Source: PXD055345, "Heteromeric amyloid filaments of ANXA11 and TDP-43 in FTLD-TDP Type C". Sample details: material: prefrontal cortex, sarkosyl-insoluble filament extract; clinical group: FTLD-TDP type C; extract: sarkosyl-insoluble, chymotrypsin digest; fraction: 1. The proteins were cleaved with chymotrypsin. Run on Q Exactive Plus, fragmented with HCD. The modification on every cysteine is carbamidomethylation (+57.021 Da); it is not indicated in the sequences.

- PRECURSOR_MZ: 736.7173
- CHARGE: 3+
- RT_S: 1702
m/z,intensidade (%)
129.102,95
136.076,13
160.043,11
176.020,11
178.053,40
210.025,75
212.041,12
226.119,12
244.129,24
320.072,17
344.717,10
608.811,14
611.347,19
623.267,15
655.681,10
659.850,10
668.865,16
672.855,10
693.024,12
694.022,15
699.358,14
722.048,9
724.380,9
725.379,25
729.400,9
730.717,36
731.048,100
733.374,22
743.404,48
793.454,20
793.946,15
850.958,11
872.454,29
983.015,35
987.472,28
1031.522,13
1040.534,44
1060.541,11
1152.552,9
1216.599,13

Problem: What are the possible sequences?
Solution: KDTYN(+0.98)KLKTKDEPQRETL (confidence 90%)

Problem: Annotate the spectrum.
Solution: imm(Y) at 136.076 | b2-H2O at 226.119 | b2 at 244.129 | y10++ at 608.811 | b10++ at 611.347 | b5 at 623.267 | y16+++ at 655.681 | b11-H2O++ at 659.850 | b11++ at 668.865 | y11++ at 672.855 | y17+++ at 694.022 | b12-H2O++ at 724.380 | y12++ at 729.400 | p-H2O+++ at 730.717 | p-NH3+++ at 731.048 | b12++ at 733.374 | y6 at 743.404 | y13++ at 793.454 | y14++ at 850.958 | y7 at 872.454 | y16++ at 983.015 | y8 at 987.472 | y17-H2O++ at 1031.522 | y17++ at 1040.534 | y10 at 1216.599